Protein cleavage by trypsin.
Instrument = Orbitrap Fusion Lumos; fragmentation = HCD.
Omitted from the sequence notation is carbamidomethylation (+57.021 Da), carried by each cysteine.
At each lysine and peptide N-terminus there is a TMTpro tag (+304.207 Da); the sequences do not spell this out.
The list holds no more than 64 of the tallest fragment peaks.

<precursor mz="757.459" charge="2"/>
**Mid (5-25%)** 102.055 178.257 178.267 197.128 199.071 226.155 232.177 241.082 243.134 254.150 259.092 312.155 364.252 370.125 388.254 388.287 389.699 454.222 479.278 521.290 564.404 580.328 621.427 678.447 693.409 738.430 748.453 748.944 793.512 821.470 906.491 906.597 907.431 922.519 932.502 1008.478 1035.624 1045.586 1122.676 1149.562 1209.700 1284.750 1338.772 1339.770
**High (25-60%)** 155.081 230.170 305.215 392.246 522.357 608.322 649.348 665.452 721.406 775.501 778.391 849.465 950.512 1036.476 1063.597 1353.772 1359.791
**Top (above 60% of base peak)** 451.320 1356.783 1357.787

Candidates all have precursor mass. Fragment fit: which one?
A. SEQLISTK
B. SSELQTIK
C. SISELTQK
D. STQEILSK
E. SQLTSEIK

SSELQTIK, labeled B.

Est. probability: 0.99
Fragment matches:
imm(E)	102.06
int. EL	243.13
tag ion	305.22
a1	364.25
y4-H2O 2+	388.25
b1	392.25
y1	451.32
b2	479.28
y2	564.40
a3	580.33
b3	608.32
y3	665.45
a4	693.41
b4	721.41
parent-H2O 2+	748.45
parent-NH3 2+	748.94
y4-H2O	775.50
y4	793.51
a5	821.47
b5	849.47
y5	906.60
a6	922.52
b6-H2O	932.50
b6	950.51
b7-H2O	1045.59
b7	1063.60
y7	1122.68
Another precursor seems to contribute: SEQEEELESEPGVAK/3 at m/z 757.06, with b2 521.29, y2 522.36, y3 621.43, b3 649.35, y4 678.45, b4 778.39, b5 907.43, b6 1036.48, b7 1149.56